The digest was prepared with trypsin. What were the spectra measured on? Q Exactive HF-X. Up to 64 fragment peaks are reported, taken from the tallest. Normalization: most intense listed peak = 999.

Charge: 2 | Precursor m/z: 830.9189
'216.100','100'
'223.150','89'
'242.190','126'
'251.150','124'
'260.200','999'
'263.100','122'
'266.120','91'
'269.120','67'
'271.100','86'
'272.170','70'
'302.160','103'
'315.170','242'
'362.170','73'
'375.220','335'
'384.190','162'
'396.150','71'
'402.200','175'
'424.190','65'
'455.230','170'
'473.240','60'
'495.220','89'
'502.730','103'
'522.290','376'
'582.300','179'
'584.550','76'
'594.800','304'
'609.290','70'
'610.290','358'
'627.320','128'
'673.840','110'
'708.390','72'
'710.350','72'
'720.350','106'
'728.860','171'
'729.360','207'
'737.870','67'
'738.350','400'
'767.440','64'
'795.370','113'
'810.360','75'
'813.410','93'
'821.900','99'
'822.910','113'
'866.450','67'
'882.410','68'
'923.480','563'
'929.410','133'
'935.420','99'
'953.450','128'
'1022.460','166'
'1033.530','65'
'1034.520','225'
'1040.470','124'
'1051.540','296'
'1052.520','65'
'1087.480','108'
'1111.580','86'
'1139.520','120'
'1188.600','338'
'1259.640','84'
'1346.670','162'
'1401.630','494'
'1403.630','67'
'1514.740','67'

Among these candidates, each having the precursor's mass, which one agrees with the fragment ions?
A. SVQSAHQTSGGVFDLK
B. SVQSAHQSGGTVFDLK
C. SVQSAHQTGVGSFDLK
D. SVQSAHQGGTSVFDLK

Which one? D, SVQSAHQGGTSVFDLK.

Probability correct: 0.99
Fragment assignments: y2 +LK 260.200, y3 +D 375.220, y4 +F 522.290, y6 +SV 708.390, y8 +GT 866.450, y9 +G 923.480, y10 +Q 1051.540, y11 +H 1188.600, y11²⁺ 594.800, y12 +A 1259.640, y13 +S 1346.670, y13²⁺ 673.840, y14²⁺ +Q 737.870, b3 +SVQ 315.170, b4 +S 402.200, b5 +A 473.240, b6 +H 610.290, b7 +Q 738.350, b8 +G 795.370, b10 +GT 953.450, b11 +S 1040.470, b14 +VFD 1401.630, b15 +L 1514.740, y10-H2O 1033.530, y10-NH3 1034.520, y14-H2O²⁺ 728.860, y14-NH3²⁺ 729.360, b4-H2O 384.190, b5-H2O 455.230, b7-H2O 720.350, b10-H2O 935.420, b11-H2O 1022.460, a6 582.300, parent-H2O²⁺ 821.900, FD internal 263.100, VFD internal 362.170, QSAH internal 424.190